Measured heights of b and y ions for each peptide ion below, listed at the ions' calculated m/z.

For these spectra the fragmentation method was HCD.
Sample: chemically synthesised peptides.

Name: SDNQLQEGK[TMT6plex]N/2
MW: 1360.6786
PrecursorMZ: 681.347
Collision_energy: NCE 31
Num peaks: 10
203.066 5 b2
317.109 8 b3
445.168 37 b4
490.319 11 y2
547.340 67 y3
558.252 22 b5
676.383 65 y4
804.441 100 y5
917.525 53 y6
1045.584 7 y7

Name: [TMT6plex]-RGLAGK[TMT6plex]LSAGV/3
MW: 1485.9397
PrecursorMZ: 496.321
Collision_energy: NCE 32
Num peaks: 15
118.086 40 y1
175.108 100 y2
193.639 13 b1^2+
222.150 15 b2^2+
246.145 25 y3
278.692 7 b3^2+
314.211 11 b4^2+
333.177 15 y4
386.271 11 b1
521.350 42 b6^2+
577.892 45 b7^2+
621.408 91 b8^2+
656.927 95 b9^2+
685.438 67 b10^2+
860.540 9 y7

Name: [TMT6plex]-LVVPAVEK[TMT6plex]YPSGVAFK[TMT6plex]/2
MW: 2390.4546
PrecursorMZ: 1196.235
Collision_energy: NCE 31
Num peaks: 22
343.254 25 b1
376.276 40 y1
442.323 53 b2
523.344 8 y2
541.391 100 b3
594.381 12 y3
709.481 8 b5
727.942 9 y9^2+
808.549 11 b6
899.548 6 b13^2+
926.043 59 y13^2+
934.556 43 y7
937.592 9 b7
975.577 23 y14^2+
1008.600 11 b15^2+
1025.111 9 y15^2+
1097.619 19 y8
1294.850 13 b8
1454.877 8 y9
1457.913 13 b9
1583.920 12 y10
1851.078 30 y13

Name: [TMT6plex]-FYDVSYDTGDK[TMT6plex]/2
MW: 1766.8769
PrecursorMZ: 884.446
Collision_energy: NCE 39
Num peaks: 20
376.276 97 y1
377.239 49 b1
491.303 7 y2
540.302 17 b2
548.324 15 y3
649.372 42 y4
655.329 100 b3
754.397 18 b4
764.399 11 y5
841.429 14 b5
927.462 8 y6
1004.493 3 b6
1014.494 13 y7
1113.562 14 y8
1119.520 20 b7
1220.567 3 b8
1228.589 5 y9
1277.589 1 b9
1391.653 6 y10
1392.616 10 b10

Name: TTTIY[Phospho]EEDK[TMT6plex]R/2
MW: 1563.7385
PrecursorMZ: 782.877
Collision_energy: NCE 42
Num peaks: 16
175.119 67 y1
203.103 25 b2
304.150 12 b3
417.234 5 b4
453.248 7 y5^2+
532.377 100 y2
574.763 5 y6^2+
631.305 9 y7^2+
647.404 12 y3
681.829 14 y8^2+
732.353 9 y9^2+
776.446 7 y4
905.489 12 y5
1148.519 11 y6
1261.603 4 y7
1362.650 5 y8

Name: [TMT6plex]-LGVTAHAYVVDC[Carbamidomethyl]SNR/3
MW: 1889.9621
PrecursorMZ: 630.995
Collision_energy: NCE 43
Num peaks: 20
175.119 39 y1
289.162 4 y2
343.254 17 b1
376.194 5 y3
400.276 34 b2
404.748 49 b6^2+
440.266 24 b7^2+
499.344 45 b3
521.798 4 b8^2+
536.225 52 y4
571.332 1 b9^2+
600.392 77 b4
651.252 11 y5
671.429 100 b5
750.320 16 y6
808.488 2 b6
849.388 12 y7
1012.452 13 y8
1083.489 9 y9
1220.548 1 y10

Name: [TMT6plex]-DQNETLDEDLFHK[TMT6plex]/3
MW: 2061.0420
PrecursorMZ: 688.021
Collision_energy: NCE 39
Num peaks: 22
257.171 75 y2^2+
330.705 21 y3^2+
345.197 14 b1
376.276 100 y1
387.247 6 y4^2+
444.761 4 y5^2+
473.256 12 b2
513.335 86 y2
566.795 3 y7^2+
587.299 26 b3
660.403 39 y3
716.341 38 b4
773.487 8 y4
817.389 34 b5
888.514 7 y5
930.473 14 b6
1017.557 5 y6
1045.500 22 b7
1132.584 6 y7
1174.542 4 b8
1289.569 44 b9
1402.654 9 b10

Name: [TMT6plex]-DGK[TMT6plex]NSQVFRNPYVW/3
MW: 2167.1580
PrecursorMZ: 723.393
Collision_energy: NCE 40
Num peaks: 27
205.097 47 y1
304.166 21 y2
345.197 58 b1
380.242 11 b3^2+
402.219 7 b2
437.263 22 b4^2+
480.779 25 b5^2+
544.809 100 b6^2+
564.282 6 y4
594.343 79 b7^2+
667.877 34 b8^2+
678.325 2 y5
745.928 11 b9^2+
802.949 13 b10^2+
834.426 6 y6
851.475 7 b11^2+
912.491 20 y13^2+
933.007 12 b12^2+
981.494 8 y7
982.541 6 b13^2+
1080.562 7 y8
1088.610 4 b6
1187.678 3 b7
1208.621 5 y9
1295.653 4 y10
1334.747 3 b8
1409.696 2 y11

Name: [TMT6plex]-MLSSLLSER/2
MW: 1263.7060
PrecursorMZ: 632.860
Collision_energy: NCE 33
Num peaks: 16
175.119 100 y1
304.162 3 y2
361.211 51 b1
391.194 8 y3
474.295 22 b2
504.278 6 y4
561.327 13 b3
617.362 4 y5
648.359 33 b4
704.394 9 y6
761.443 46 b5
791.426 24 y7
874.527 31 b6
904.510 29 y8
961.559 14 b7
1090.602 17 b8

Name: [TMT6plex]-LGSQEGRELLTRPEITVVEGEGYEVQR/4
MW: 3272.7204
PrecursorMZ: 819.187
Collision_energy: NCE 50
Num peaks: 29
175.119 100 y1
266.148 2 y4^2+
303.178 17 y2
343.254 78 b1
400.276 31 b2
402.246 29 y3
479.269 10 b7^2+
487.308 31 b3
531.289 12 y4
543.791 11 b8^2+
599.334 6 b14^3+
600.333 19 b9^2+
615.366 29 b4
656.875 18 b10^2+
670.711 7 b16^3+
703.734 4 b17^3+
707.399 9 b11^2+
744.409 24 b5
751.373 31 y6
785.449 7 b12^2+
798.778 4 b20^3+
801.430 12 b6
880.416 5 y7
898.497 4 b14^2+
937.437 31 y8
1066.480 17 y9
1165.548 16 y10
1264.617 6 y11
1365.664 6 y12

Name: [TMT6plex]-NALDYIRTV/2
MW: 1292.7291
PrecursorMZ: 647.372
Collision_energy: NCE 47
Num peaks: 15
118.086 2 y1
219.134 7 y2
344.213 30 b1
375.235 6 y3
415.250 32 b2
488.319 3 y4
528.334 14 b3
538.309 1 b7^2+
643.361 100 b4
651.382 26 y5
766.409 3 y6
806.425 16 b5
879.493 1 y7
919.509 3 b6
950.531 2 y8

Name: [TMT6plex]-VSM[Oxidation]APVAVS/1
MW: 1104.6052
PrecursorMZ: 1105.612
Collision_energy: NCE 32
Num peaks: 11
276.155 2 y3
329.239 48 b1
416.271 42 b2
472.277 26 y5
543.314 9 y6
563.306 68 b3
634.343 100 b4
731.396 12 b5
830.464 49 b6
901.501 82 b7
1000.570 58 b8

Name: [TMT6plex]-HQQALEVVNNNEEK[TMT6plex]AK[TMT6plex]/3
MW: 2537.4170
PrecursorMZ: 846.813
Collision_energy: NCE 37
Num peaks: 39
312.177 27 b3^2+
347.695 77 b4^2+
367.229 100 b1
376.276 73 y1
402.789 35 y3^2+
404.237 27 b5^2+
447.313 46 y2
467.310 35 y4^2+
468.759 81 b6^2+
495.288 69 b2
518.293 15 b7^2+
531.832 15 y5^2+
588.853 23 y6^2+
623.346 54 b3
645.875 23 y7^2+
694.383 81 b4
702.896 38 y8^2+
752.430 23 y9^2+
801.964 19 y10^2+
804.571 38 y3
807.467 50 b5
866.486 15 y11^2+
923.028 19 y12^2+
933.613 23 y4
936.510 88 b6
958.546 27 y13^2+
1022.576 19 y14^2+
1035.578 42 b7
1046.563 15 b14^2+
1062.656 19 y5
1082.082 12 b15^2+
1086.605 15 y15^2+
1134.647 31 b8
1176.699 19 y6
1248.690 15 b9
1290.742 19 y7
1362.733 12 b10
1404.785 35 y8
1503.853 23 y9

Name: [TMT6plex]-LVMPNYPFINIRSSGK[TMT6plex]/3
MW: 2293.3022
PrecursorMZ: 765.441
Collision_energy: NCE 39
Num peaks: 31
343.254 100 b1
376.276 14 y1
382.235 3 y5^2+
433.297 10 y2
438.777 5 y6^2+
442.323 99 b2
495.798 3 y7^2+
520.329 11 y3
552.340 3 y8^2+
573.363 71 b3
607.361 26 y4
625.875 3 y9^2+
674.401 26 y10^2+
755.933 11 y11^2+
763.462 2 y5
784.459 30 b5
812.954 7 y12^2+
844.481 5 b12^2+
861.480 95 y13^2+
876.546 2 y6
927.001 27 y14^2+
931.513 2 b14^2+
947.522 21 b6
976.535 17 y15^2+
990.589 5 y7
1103.673 2 y8
1191.643 5 b8
1250.742 2 y9
1347.795 14 y10
1510.858 2 y11
1721.954 4 y13